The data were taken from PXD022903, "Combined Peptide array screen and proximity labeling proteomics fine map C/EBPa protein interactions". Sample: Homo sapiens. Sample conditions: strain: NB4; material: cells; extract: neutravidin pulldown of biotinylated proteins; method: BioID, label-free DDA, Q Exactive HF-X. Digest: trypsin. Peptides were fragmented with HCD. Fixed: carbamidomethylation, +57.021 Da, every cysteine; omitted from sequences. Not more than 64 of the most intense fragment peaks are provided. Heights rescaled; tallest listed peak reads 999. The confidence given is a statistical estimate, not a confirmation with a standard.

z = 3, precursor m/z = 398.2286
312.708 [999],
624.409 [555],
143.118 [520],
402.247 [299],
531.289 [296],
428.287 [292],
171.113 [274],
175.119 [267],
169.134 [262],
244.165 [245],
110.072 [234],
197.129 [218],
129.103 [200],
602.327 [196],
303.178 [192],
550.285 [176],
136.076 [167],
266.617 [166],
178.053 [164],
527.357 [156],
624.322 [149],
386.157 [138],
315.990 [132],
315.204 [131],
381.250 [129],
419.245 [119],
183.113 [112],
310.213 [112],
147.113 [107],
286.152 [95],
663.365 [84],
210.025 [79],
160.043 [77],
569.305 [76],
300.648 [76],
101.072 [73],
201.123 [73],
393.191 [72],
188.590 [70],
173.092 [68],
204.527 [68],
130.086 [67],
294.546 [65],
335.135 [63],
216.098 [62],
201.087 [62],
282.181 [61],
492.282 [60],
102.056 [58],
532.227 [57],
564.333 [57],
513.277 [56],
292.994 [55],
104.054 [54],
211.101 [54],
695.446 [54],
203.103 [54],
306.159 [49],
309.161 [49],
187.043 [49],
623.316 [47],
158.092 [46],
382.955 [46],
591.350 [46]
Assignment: YKVTVAEVQR
Probability correct: 0.99
Mods: none | Calculated monoisotopic mass: 1191.6612 Da | Intensity explained: 20% | Cleavages seen: 6 of 9 | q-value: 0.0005 | Precursor neutral mass: 1191.664 Da
Matched peaks: imm Q (101.07), imm E (102.06), imm Y (136.08), y1-NH3+ (158.09), y1+ (175.12), y2-NH3+ (286.15), y2+ (303.18), y3+ (402.25), b4+ (492.28), y4-H2O+ (513.28), y4+ (531.29), b5+ (591.35), y5+ (602.33)
Probable co-eluting peptide: VAPVIAPK/2 at m/z 397.76, with y1+ (147.11), b2+ (171.11), y2+ (244.17), y3+ (315.20), y4+ (428.29), y5+ (527.36), y6+ (624.41), y7+ (695.45)